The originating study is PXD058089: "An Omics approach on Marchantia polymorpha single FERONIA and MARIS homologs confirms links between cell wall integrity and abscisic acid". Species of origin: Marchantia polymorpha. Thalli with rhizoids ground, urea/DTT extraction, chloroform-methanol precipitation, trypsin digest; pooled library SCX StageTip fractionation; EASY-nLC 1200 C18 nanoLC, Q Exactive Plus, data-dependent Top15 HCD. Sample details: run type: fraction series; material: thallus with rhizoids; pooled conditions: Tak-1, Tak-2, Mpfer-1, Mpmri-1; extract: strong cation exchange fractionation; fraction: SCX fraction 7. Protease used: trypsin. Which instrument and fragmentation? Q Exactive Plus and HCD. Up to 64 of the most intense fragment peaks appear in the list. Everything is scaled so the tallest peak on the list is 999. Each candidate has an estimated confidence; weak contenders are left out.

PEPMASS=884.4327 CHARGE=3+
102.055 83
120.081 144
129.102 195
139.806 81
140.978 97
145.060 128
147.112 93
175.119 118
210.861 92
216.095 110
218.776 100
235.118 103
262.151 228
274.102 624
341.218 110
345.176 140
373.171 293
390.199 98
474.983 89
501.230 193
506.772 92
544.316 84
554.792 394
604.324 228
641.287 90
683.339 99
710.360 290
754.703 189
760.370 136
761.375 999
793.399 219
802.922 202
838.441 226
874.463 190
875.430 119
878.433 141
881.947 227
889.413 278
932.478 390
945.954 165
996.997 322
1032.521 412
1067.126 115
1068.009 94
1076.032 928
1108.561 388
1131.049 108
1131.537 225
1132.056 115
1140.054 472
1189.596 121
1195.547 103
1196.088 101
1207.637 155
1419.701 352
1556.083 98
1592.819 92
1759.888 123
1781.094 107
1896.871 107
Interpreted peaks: y(1) +R (175.12), y(2) +S (262.15), y(7) (761.38), y(8) +L (874.46), y(10) +PH (1108.56), y(10)++ (554.79), y(11) +V (1207.64), y(11)++ (604.32), y(13) +PD (1419.70), y(13)++ (710.36), y(15)++ +GK (802.92), y(16)++ +A (838.44), y(17)++ +S (881.95), y(18)++ +T (932.48), y(19)++ +E (997.00), y(20)++ +A (1032.52), y(21)++ +S (1076.03), y(22)++ +Q (1140.05), y(23)++ +V (1189.60), y(23)+++ (793.40), b(2) +SG (145.06), b(3) +E (274.10), b(4) +V (373.17), b(5) +Q (501.23), b(18)++ (889.41), b(19)++ +L (945.95), b(23)++ (1131.05), y(22)-NH3++ (1131.54), b(7)-H2O (641.29), a(4) (345.18), p-H2O+++ (878.43), internal PH (235.12), imm(E) (102.06)
Suggested sequence: SGEVQSAETSAGKPDVPHLPSVSESR, 99%
Mods: none
Molecular formula: C110H179N33O43
Theoretical neutral mass: 2650.2835 Da
Precursor error: -2.7 ppm
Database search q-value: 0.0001
Observed mass: 2650.276 Da